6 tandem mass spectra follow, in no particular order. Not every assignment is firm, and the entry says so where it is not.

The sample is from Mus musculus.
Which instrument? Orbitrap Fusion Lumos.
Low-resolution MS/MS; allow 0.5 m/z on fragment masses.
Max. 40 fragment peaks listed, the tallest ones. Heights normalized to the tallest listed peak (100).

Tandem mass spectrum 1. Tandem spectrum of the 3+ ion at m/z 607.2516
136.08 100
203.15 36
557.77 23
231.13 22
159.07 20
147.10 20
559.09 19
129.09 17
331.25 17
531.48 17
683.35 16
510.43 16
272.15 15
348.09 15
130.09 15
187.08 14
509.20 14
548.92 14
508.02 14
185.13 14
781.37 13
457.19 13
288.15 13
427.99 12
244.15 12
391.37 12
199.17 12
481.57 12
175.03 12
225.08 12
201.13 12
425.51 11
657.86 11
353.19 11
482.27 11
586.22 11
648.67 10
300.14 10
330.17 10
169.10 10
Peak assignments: 231.13 -> y2-NH3; 159.07 -> a2 or y3-H3PO4^2+; 147.10 -> y1; 129.09 -> y1-H2O; 187.08 -> b2; 548.92 -> y9^2+; 781.37 -> y14^2+; 482.27 -> b5 or b10-H2O^2+; 169.10 -> b2-H2O
Top candidate: EGAGS(+79.97)SGPEEPRAVS(+79.97)TK isolated at M+1 (unlikely); or EGAGSS(+79.97)GPEEPRAVS(+79.97)TK isolated at M+1 (unlikely); or EGAGS(+79.97)SGPEEPRAVST(+79.97)K isolated at M+1 (unlikely); or EGAGSS(+79.97)GPEEPRAVST(+79.97)K isolated at M+1 (unlikely)
These differ only in where the modification sits.
Measured neutral mass: 1818.733 Da (M+1 peak)

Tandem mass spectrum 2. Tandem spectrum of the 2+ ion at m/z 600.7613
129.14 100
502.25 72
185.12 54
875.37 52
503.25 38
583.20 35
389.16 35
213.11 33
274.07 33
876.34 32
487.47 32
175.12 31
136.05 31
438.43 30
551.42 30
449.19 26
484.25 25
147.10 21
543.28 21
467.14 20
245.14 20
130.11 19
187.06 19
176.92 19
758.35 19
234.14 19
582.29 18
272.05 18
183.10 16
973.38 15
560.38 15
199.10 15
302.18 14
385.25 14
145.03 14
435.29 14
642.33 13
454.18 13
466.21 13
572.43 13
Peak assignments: 129.14 -> y1-H2O; 875.37 -> y9-H3PO4; 876.34 -> y8; 487.47 -> y9^2+; 438.43 -> y9-H3PO4^2+ or y8^2+; 484.25 -> b9^2+; 147.10 -> y1; 234.14 -> y2; 973.38 -> y9; 435.29 -> b9-H3PO4^2+; 466.21 -> b5-NH3
Top candidate: KVPSASDS(+79.97)DSK (possible); or KVPSAS(+79.97)DSDSK (unlikely); or KVPS(+79.97)ASDSDSK (unlikely)
These differ only in where the modification sits.
Measured neutral mass: 1199.508 Da

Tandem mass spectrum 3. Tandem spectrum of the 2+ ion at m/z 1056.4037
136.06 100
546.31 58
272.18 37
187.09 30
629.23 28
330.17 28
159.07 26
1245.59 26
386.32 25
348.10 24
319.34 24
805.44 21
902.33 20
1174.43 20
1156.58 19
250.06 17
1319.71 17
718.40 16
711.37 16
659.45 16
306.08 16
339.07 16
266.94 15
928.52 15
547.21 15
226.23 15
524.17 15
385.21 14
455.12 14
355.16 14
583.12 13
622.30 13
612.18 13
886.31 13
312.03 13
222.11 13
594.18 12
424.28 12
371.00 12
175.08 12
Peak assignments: no ion series assigned
Top candidate: unidentified
Measured neutral mass: 2110.793 Da

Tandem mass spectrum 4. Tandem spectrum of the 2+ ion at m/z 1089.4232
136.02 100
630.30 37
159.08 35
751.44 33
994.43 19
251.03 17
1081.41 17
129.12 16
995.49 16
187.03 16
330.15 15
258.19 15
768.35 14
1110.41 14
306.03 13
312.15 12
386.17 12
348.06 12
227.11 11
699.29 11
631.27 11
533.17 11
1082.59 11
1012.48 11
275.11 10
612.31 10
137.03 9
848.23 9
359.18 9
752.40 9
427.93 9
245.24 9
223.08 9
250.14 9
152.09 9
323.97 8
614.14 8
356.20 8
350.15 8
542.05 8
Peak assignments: no ion series assigned
Top candidate: no peptide assigned
Measured neutral mass: 2176.832 Da

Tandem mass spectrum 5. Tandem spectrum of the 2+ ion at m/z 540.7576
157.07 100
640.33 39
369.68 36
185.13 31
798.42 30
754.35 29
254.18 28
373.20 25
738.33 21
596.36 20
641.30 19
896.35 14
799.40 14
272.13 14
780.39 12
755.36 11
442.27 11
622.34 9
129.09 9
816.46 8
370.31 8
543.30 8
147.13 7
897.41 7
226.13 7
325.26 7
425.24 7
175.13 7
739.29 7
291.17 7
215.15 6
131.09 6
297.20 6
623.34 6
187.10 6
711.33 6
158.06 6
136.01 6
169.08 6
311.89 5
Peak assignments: 157.07 -> a2 or y1-H2O; 640.33 -> y6-H3PO4; 369.68 -> y6^2+; 185.13 -> b2; 798.42 -> y8-H3PO4; 254.18 -> b3-H2O; 373.20 -> y3; 738.33 -> y6; 641.30 -> y5; 896.35 -> y8; 799.40 -> y8-H3PO4 isotope; 272.13 -> b3; 442.27 -> y4-H3PO4; 543.30 -> y5-H3PO4; 897.41 -> y8 isotope; 325.26 -> b4-H2O; 175.13 -> y1; 739.29 -> y6 isotope; 711.33 -> y7-H3PO4
Top candidate: AISAPTS(+79.97)PTR (probable); or AISAPT(+79.97)SPTR (unlikely)
These differ only in where the modification sits.
Mods: phosphorylation on S7
Elemental formula: C42H74N13O18P
Precursor error: -0.5 ppm
Measured neutral mass: 1079.501 Da
Order not shown by the fragments: A1-I2, T6-S7, P8-T9

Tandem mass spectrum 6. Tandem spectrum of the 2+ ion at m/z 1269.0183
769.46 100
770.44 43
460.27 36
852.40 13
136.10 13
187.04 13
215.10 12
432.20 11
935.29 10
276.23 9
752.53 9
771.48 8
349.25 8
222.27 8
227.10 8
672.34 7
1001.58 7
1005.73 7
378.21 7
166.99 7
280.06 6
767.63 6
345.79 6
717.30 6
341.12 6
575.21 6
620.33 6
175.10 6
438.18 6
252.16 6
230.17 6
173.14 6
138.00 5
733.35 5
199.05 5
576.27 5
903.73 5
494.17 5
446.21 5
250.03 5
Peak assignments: no ion series assigned
Top candidate: unknown
Measured neutral mass: 2536.022 Da